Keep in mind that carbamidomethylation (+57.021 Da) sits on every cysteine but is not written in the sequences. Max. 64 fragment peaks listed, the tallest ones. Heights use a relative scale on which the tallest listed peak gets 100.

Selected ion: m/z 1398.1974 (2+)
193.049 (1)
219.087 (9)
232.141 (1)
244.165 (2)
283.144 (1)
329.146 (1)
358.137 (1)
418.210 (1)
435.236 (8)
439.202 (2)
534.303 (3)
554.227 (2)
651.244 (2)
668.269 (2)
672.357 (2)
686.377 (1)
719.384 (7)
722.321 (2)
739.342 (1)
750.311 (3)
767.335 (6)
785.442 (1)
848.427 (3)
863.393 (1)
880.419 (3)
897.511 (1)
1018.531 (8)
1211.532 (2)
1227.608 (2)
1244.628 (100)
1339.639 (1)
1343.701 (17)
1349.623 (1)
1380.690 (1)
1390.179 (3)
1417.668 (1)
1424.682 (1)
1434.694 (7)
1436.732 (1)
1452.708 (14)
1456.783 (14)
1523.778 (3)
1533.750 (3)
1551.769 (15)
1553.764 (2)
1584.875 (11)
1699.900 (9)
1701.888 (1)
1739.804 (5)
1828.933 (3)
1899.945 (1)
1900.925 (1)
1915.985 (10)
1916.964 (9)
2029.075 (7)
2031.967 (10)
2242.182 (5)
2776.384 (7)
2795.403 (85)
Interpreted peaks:
| m/z | ion |
|---|---|
| 435.24 | y3+ +PYR |
| 534.30 | y4+ +V |
| 719.38 | y6+ +GQ |
| 848.43 | y7+ +E |
| 1018.53 | y9+ +GI |
| 1244.63 | y11+ +PE |
| 1343.70 | y12+ +V |
| 672.36 | y12++ |
| 1456.78 | y13+ +L |
| 1584.88 | y14+ +K |
| 1699.90 | y15+ +D |
| 1828.93 | y16+ +E |
| 1915.99 | y17+ +S |
| 2029.08 | y18+ +L |
| 2242.18 | y20+ +NV |
| 439.20 | b3+ +YFQ |
| 554.23 | b4+ +D |
| 668.27 | b5+ +N |
| 767.34 | b6+ +V |
| 880.42 | b7+ +L |
| 1211.53 | b10+ +SED |
| 1339.64 | b11+ +K |
| 1452.71 | b12+ +L |
| 1551.77 | b13+ +V |
| 418.21 | y3-NH3+ |
| 1227.61 | y11-NH3+ |
| 651.24 | b5-NH3+ |
| 750.31 | b6-NH3+ |
| 863.39 | b7-NH3+ |
| 1434.69 | b12-H2O+ |
| 1533.75 | b13-H2O+ |
| 283.14 | a2+ |
| 739.34 | a6+ |
| 1523.78 | a13+ |
| 2795.40 | precursor+ |
| 329.15 | DNV internal |
| 358.14 | QDN internal |
Top candidate: YFQDNVLSEDKLVPEGIEGQVPYR
Reliability: 99%
Alternative assignments: none
Modifications: none | Formula: C126H191N31O41 | Calculated monoisotopic mass: 2794.3814 Da | Error: -0.4 ppm | Cleavages seen: 16 of 23 | Species: Streptomyces rimosus | Neutral mass: 2794.380 Da

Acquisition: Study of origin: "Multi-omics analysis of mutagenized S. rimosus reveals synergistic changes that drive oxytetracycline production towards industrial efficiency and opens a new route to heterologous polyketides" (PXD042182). This one is from Streptomyces rimosus subsp. rimosus. The sample: material: cells. Protease for the digest: trypsin. Spectrometer: Q Exactive HF. Multiply charged fragments may be listed at their singly charged m/z, since the data were charge-deconvoluted.